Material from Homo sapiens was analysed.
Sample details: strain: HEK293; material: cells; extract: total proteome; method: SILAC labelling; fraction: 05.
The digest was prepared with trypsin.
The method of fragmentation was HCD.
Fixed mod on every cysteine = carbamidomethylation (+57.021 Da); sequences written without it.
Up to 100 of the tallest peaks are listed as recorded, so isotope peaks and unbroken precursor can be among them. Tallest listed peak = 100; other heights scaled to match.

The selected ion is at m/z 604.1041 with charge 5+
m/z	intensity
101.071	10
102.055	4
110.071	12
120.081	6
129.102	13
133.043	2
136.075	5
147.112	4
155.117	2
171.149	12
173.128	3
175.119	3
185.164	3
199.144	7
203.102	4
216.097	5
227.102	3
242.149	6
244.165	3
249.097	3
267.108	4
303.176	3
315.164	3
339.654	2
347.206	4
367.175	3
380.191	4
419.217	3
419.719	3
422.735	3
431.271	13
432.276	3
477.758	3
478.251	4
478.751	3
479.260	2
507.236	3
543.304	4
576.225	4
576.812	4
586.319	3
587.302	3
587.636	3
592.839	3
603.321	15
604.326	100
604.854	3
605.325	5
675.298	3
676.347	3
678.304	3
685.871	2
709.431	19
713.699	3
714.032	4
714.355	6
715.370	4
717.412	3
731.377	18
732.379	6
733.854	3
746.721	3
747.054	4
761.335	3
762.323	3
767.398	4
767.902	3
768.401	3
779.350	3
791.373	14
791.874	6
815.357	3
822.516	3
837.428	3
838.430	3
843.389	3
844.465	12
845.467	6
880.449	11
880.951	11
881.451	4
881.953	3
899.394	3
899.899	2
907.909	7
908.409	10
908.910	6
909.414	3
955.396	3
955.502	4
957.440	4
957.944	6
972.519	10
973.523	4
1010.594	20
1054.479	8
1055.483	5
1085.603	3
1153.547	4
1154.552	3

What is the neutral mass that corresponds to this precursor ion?
By the relation M = (m/z − 1.00728) × 5, M is 3015.484 Da.

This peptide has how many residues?
It contains 26 residues.

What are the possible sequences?
KFACNGTVIEHPEYGEVIQLQGDQRK, secure, 99%

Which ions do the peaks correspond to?
imm. Q 101.071
imm. E 102.055
imm. H 110.071
imm. F 120.081
y1-H2O+ 129.102
imm. C(cam) 133.043
imm. Y 136.075
y1+ 147.112
int PE 227.102
int IQ 242.149
int EH-H2O 249.097
int EH 267.108
b6++ 339.654
b3+ 347.206
int IEH 380.191
y7++ 422.735
y3+ 431.271
y3+ isotope 432.276
y8-H2O++ 477.758
y8-NH3++ 478.251
y8-NH3++ isotope 478.751
int VIEH 479.260
b4+ 507.236
y9++ 543.304
int PEYGE 576.225
y15+++ 587.302
y15+++ isotope 587.636
y10++ 592.839
int PEYGEV 675.298
b6+ 678.304
y12++ 685.871
y18+++ 713.699
y18+++ isotope 714.032
y6-NH3+ 714.355
y6+ 731.377
y6+ isotope 732.379
y19+++ 746.721
y19+++ isotope 747.054
b7-H2O+ 761.335
b7-NH3+ 762.323
y13++ 767.398
y13++ isotope 767.902
y13++ 2nd isotope 768.401
b7+ 779.350
y22+++ 837.428
b15-H2O++ 843.389
y7+ 844.465
y7+ isotope 845.467
y15++ 880.449
y15++ isotope 880.951
y15++ 2nd isotope 881.451
y15++ 3rd isotope 881.953
b16-H2O++ 907.909
b16-NH3++ 908.409
b16-NH3++ isotope 908.910
b16-NH3++ 2nd isotope 909.414
b17-H2O++ 957.440
b17-NH3++ 957.944
y8+ 972.519
y8+ isotope 973.523
y9+ 1085.603